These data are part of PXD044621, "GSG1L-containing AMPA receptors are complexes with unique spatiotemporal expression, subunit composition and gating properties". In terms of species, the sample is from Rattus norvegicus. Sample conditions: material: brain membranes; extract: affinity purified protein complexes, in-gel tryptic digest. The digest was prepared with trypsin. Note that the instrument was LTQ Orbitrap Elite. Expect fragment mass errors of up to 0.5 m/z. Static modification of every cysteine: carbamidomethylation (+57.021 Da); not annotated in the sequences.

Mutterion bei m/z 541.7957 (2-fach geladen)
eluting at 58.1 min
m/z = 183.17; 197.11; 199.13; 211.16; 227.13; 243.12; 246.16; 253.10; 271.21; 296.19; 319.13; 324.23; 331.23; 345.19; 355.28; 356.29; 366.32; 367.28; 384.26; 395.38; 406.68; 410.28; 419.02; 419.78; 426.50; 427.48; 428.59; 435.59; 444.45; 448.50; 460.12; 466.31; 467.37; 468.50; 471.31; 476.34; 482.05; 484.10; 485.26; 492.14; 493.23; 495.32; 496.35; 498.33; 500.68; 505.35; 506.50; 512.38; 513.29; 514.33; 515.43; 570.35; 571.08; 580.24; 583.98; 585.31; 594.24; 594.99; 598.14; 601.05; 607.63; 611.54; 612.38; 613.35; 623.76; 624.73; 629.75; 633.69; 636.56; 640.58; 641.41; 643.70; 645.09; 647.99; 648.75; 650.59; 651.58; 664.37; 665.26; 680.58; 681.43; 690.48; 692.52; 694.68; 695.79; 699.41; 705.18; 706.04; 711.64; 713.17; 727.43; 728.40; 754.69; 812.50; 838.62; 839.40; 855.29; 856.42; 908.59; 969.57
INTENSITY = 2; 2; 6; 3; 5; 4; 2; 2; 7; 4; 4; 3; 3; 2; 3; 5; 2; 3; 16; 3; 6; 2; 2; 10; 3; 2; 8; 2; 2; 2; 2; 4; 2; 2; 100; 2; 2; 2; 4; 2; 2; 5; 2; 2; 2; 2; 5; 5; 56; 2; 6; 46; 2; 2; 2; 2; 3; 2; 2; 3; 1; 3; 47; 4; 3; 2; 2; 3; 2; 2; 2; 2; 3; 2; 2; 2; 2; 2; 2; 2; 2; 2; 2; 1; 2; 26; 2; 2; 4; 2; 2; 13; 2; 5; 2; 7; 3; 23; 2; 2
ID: not identified
Observed mass: 1081.577 Da